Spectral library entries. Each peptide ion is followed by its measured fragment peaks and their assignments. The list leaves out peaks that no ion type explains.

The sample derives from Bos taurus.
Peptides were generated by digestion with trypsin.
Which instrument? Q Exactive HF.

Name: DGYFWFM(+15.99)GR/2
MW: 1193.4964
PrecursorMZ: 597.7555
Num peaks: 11
120.081 34 imm. F
136.076 100 imm. Y
159.091 5 imm. W
175.119 12 y_1
232.139 3 y_2
336.120 16 b_3
462.245 10 y_4-CH4SO
526.244 17 y_4
648.326 20 y_5-CH4SO
712.324 18 y_5
859.390 12 y_6
Probability correct: 99%

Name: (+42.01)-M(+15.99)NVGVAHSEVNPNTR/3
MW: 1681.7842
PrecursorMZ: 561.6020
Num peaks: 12
186.124 54 int. NV-CO
190.053 100 b_1
214.119 23 int. NV
304.096 30 b_2
487.262 20 y_4
527.262 21 y_9 2+
601.308 27 y_5
640.820 53 y_12 2+
738.863 21 y_14-NH3 2+
747.366 37 y_14 2+
916.446 62 y_8
1053.512 22 y_9
Probability correct: 99%

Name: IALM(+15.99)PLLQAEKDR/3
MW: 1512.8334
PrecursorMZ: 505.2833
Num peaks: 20
157.134 44 a_2
175.119 23 y_1
183.149 19 int. PL-CO
185.128 51 b_2
199.180 100 int. LL-CO
211.144 22 int. PL
227.175 36 int. LL
261.126 19 int. LM(+15.99)
290.147 9 y_2
298.213 14 b_3
324.229 11 int. PLL
418.240 10 y_3
535.305 89 y_9 2+
547.283 14 y_4
576.822 14 y_10-CH4SO 2+
608.822 23 y_10 2+
618.321 26 y_5
746.374 30 y_6
859.465 35 y_7
1069.600 55 y_9
Probability correct: 99%

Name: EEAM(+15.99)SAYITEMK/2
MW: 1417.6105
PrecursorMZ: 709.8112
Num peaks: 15
102.056 33 a_1
129.103 45 y_1-H2O
130.087 29 y_1-NH3
136.076 25 imm. Y
147.113 38 y_1
231.098 51 a_2
241.083 35 b_2-H2O
259.094 32 b_2
278.154 35 y_2
312.119 51 b_3-H2O
459.153 48 b_4-H2O
508.245 78 y_4
621.327 50 y_5
784.391 100 y_6
942.462 100 y_8
Probability correct: 99%

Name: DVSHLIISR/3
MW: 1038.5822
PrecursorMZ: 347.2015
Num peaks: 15
72.081 26 imm. V
86.097 100 imm. L/I
88.039 10 a_1
110.072 18 imm. H
175.119 28 y_1
187.107 53 a_2
201.124 9 int. IS
225.099 35 int. SH
262.151 10 y_2
338.182 15 int. SHL
369.733 12 y_6 2+
375.235 20 y_3
413.249 19 y_7 2+
488.318 21 y_4
601.404 30 y_5
Probability correct: 99%